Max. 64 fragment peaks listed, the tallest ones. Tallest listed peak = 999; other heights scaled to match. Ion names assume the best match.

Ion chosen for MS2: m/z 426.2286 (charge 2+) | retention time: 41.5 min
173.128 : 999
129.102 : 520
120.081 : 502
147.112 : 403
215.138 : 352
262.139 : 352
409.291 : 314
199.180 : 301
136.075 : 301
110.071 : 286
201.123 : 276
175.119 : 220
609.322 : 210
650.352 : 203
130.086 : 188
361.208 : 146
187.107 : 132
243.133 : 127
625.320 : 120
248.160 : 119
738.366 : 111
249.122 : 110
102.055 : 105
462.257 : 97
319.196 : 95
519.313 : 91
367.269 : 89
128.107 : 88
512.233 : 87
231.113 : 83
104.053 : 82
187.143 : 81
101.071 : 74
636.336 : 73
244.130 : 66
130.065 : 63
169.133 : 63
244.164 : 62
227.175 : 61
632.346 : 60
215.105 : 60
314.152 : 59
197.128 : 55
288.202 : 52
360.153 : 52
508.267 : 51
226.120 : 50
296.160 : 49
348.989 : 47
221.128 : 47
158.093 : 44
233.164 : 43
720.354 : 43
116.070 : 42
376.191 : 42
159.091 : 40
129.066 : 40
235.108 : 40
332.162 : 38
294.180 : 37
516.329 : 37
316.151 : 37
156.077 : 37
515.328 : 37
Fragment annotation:
147.112  y1+
262.139  y2+
361.208  y3+
462.257  y4+
609.322  y5+
738.366  y6+
243.133  b2+
129.102  y1-H2O+
130.086  y1-NH3+
244.130  y2-H2O+
296.160  y5-H2O++
720.354  y6-H2O+
215.138  a2+
316.151  int(TVD)
102.055  imm E
120.081  imm F
Best candidate: LEFTVDK
Confidence: 0.99
Chemical formula: C39H62N8O13; Monoisotopic mass: 850.4436 Da; Bonds covered: 6 of 6; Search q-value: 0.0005; Protein: Transcription initiation factor TFIID subunit 2 (Taf2, Q24325); Protein positions: 196-202; Precursor neutral mass: 850.443 Da

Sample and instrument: Sample source (organism): Drosophila melanogaster. Enzyme: trypsin. Measured on Q Exactive (HCD).